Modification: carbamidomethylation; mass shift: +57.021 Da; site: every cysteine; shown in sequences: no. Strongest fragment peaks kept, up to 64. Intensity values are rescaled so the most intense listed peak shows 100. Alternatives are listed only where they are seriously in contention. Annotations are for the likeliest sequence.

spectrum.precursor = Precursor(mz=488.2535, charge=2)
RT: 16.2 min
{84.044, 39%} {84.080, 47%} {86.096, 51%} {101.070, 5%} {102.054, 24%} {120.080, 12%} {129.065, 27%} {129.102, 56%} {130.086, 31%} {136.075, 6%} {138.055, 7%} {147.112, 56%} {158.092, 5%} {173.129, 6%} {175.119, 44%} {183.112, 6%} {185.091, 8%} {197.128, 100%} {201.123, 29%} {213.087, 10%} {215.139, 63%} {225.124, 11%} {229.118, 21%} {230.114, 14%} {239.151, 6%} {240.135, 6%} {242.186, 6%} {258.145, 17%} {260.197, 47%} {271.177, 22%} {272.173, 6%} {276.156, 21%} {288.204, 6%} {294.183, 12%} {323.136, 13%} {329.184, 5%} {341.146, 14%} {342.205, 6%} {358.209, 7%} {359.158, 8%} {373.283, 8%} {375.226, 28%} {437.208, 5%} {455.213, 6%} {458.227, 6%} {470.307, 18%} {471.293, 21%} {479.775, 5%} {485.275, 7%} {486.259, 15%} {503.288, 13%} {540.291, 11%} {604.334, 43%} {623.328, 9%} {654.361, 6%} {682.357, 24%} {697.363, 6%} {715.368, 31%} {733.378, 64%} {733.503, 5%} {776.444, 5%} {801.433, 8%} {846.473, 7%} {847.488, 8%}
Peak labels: 84.044 is imm E-H2O, 84.080 is imm K-NH3, 86.096 is imm L/I, 101.070 is imm Q, 102.054 is a1, 129.102 is y1-H2O, 130.086 is y1-NH3, 147.112 is y1, 215.139 is a2, 225.124 is b2-H2O, 258.145 is y2-H2O, 276.156 is y2, 329.184 is int TQV, 341.146 is int ETQ-H2O, 359.158 is int ETQ, 375.226 is y3, 455.213 is b4-H2O, 458.227 is int ETQV, 485.275 is y4-H2O, 486.259 is y4-NH3, 503.288 is y4, 604.334 is y5, 682.357 is b6-H2O, 715.368 is y6-H2O, 733.378 is y6, 846.473 is y7
Matches:
1. EIETQVEK, probability 0.99
Elemental formula: C41H70N10O17 | Monoisotopic mass: 974.4920 Da | Error: +0.4 ppm | Matched intensity: 56% | Cleavages seen: 7 of 7 | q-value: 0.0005 | Protein match: Serine aminopeptidase S33 domain-containing protein (KIW84_022485, A0A9D4YAK5) | Residues: 312-319 | Observed mass: 974.492 Da | Order taken from the database: none

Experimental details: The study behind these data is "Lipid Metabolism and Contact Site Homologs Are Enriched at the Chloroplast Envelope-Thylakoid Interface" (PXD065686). organism=Lathyrus oleraceus. Experimental condition: material: chloroplast membrane fraction; extract: sucrose gradient membrane fraction, in-gel tryptic digest. For digestion, trypsin was used. Tandem mass spectra were obtained on Orbitrap Eclipse.